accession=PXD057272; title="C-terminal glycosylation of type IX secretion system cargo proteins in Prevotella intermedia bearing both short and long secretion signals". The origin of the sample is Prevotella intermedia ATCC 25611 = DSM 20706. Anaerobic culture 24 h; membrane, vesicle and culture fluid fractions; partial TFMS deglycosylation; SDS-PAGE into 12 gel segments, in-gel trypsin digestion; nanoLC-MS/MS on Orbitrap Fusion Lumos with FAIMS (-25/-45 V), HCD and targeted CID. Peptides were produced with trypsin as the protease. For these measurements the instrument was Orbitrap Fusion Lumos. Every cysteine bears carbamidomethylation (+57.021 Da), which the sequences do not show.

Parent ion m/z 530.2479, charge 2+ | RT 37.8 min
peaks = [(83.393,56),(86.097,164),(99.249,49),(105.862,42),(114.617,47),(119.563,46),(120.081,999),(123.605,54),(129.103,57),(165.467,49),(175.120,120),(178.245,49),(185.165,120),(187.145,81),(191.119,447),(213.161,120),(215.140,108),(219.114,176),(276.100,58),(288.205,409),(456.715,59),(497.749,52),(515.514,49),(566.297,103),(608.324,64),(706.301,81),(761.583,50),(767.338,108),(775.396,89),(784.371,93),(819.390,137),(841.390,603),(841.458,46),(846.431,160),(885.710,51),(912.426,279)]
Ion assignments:
ion	m/z
y1 +R	175.120
y2 +L	288.205
y4 +YD	566.297
y5 +W[Dioxidation]	784.371
y6 +G	841.390
y7 +A	912.426
y7^2	456.715
b2 +FA	219.114
y5-NH3	767.338
a2	191.119
int(GW[Dioxidation])	276.100
Imm-L/I	86.097
Imm-F	120.081
Sequence: FAGW[Dioxidation]YDLR
Assignment confidence: 90%
PTMs: dioxidation on W4; Elemental formula: C50H66N12O14; Matched intensity: 69%; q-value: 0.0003; Measured neutral mass: 1058.481 Da; Order taken from the database: Y5-D6